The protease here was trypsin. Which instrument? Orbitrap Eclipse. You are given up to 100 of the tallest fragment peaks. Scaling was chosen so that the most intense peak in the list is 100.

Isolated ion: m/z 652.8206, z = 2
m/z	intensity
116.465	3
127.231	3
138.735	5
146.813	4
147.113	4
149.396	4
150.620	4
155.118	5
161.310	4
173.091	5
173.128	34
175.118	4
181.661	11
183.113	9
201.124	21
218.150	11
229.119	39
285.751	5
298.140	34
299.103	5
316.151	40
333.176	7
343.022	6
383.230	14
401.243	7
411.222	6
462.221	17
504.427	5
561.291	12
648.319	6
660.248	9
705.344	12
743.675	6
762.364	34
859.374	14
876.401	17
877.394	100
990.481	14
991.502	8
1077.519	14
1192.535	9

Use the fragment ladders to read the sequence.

Precursor m/z 652.8206, charge 2+, neutral mass 1303.627 Da.

y ions read from the C-terminal end; the starting point is water plus a proton (19.018):
y1 147.113: +128.095 = K
y2 218.150: +71.037 = A
y3 333.176: +115.026 = D
y4 462.221: +129.045 = E
y5 561.291: +99.070 = V
y6 648.319: +87.028 = S
y7 705.344: +57.025 = G
y8 762.364: +57.020 = G
y9 876.401: +114.037 = N
The whole peptide (MH+) lies 428.23 above the last y ion, matching residues not identified by this step

b fragments, read from the N-terminus, starting with one proton (1.007):
b2 229.119: +228.112 = tentatively D + L/I, or E + V, or M + P, order unknown
b3 316.151: +87.032 = S

From b 316.151, y 876.401 and the neutral mass: 113.09 = L/I

Sequence with mass gaps: {228.112}SLNGGSVEDAK. Leu and Ile weigh the same, so both are written L.

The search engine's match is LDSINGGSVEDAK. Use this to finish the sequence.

LD weighs 228.111, for the gap of 228.112.
Peptide mass: 1303.626 Da (calculated).

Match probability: 99%
Labelled peaks:
147.113	y1
218.150	y2
333.176	y3
462.221	y4
561.291	y5
648.319	y6
705.344	y7
762.364	y8
876.401	y9
229.119	b2
316.151	b3
859.374	y9-17
298.140	b3-18
411.222	b4-18
201.124	a2